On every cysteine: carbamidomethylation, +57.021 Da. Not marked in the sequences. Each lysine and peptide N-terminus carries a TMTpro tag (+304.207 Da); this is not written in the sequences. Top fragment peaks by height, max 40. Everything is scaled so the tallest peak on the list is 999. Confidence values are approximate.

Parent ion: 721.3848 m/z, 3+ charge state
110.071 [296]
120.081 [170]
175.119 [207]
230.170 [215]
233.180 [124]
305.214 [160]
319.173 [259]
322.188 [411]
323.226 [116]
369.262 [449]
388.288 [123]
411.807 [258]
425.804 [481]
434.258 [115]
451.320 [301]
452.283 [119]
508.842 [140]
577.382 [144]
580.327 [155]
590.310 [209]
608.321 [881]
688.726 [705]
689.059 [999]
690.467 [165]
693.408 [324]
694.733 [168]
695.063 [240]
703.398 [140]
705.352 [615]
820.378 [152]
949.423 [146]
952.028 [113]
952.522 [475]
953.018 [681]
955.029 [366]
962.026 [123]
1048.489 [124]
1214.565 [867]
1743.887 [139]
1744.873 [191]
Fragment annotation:
m/z 175.119: y1
m/z 319.173: y3
m/z 705.352: y7
m/z 820.378: y8
m/z 949.423: y9
m/z 1048.489: y10
m/z 369.262: b1++
m/z 425.804: b2++
m/z 1214.565: y12-H3PO4
m/z 508.842: b4-H3PO4++
m/z 688.726: precursor-H3PO4+++
m/z 305.214: tag ion
m/z 689.059: precursor-H3PO4+++ isotope
Best match: KIPS(ph)VEDSLGEGSR
Probability: 0.99
Could also be: none in contention
Mods: phosphorylation on S4
Chemical formula: C77[13C]14H155N20[15N]4O33P
Explained intensity: 44%
Bonds covered: 8 of 13
Residues whose order the peaks leave open: P3-S4, S8-E11, G12-S13

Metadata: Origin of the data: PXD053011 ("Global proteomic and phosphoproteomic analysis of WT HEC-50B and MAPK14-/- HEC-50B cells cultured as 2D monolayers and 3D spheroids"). Sample from Homo sapiens. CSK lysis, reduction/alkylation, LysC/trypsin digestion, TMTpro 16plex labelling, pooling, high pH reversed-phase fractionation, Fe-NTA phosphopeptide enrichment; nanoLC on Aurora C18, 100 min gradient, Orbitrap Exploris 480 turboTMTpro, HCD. Sample conditions: strain: HEC-50B; material: cells; time: 12 days culture; extract: phosphopeptides (Fe-NTA enrichment); mixed conditions: wild type and MAPK14 knockout, 2D monolayer and 3D spheroid; fraction: 1. The proteins underwent trypsin digestion. Fragmentation: HCD; instrument: Orbitrap Exploris 480.